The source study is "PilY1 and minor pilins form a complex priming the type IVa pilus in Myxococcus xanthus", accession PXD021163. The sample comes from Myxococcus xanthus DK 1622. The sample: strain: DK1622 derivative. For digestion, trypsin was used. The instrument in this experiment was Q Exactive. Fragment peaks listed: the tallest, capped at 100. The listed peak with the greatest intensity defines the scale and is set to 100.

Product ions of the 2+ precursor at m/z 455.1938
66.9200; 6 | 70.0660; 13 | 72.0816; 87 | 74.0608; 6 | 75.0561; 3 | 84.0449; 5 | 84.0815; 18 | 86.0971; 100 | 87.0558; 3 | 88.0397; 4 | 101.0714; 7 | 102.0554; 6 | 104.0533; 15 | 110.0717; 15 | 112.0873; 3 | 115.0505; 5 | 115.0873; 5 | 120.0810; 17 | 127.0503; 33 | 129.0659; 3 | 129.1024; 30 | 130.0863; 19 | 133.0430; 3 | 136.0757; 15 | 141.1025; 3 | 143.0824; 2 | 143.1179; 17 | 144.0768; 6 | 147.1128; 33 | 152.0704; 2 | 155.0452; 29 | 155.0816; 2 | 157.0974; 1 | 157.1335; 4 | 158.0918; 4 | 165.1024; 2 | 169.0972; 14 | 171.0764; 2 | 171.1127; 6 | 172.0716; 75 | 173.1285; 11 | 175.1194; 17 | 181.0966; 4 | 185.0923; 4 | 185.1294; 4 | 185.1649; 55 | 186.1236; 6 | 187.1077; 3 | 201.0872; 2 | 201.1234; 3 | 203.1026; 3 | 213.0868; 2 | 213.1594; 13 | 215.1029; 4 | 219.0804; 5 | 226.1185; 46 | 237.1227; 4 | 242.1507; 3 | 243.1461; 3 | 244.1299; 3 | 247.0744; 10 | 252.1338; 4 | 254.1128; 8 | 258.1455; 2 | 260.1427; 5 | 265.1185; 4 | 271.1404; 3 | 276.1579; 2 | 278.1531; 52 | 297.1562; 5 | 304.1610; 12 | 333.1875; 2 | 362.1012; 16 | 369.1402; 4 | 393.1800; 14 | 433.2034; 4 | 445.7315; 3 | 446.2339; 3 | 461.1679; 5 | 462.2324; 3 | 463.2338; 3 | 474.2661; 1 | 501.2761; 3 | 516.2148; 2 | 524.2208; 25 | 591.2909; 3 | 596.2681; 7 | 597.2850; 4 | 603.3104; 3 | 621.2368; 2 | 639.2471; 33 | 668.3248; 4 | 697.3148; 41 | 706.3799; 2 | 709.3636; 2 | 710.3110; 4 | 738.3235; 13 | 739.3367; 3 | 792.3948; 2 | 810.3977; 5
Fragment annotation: 72.0816 (imm(V)); 84.0815 (imm(K-NH3)); 87.0558 (imm(N)); 88.0397 (imm(D)); 104.0533 (imm(M)); 129.1024 (y1-H2O); 130.0863 (y1-NH3); 144.0768 (a2); 147.1128 (y1); 155.0452 (b2-NH3); 172.0716 (b2); 243.1461 (a3); 254.1128 (b3-NH3); 260.1427 (y2-H2O); 271.1404 (b3); 278.1531 (y2); 362.1012 (internal-DMD); 369.1402 (b4-NH3); 393.1800 (y3); 461.1679 (internal-VDMD); 524.2208 (y4); 621.2368 (y5-H2O); 639.2471 (y5)
Candidate peptides:
#1 GNVDMDMK (99%)
Molecular formula: C35H60N10O14S2
Calculated monoisotopic mass: 908.3732 Da
Precursor error: -0.2 ppm
Matched intensity: 43%
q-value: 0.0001
From protein: Bactofilin BacO (bacO, Q1D3H1)
Organism: Myxococcus xanthus
Precursor neutral mass: 908.373 Da
Residues whose order the peaks leave open: G1-N2
Probably mixed in: VITYEER, charge 2, m/z 455.24; its peaks: 175.1194 (y1); 213.1594 (b2); 304.1610 (y2); 433.2034 (y3); 596.2681 (y4); 697.3148 (y5); 810.3977 (y6)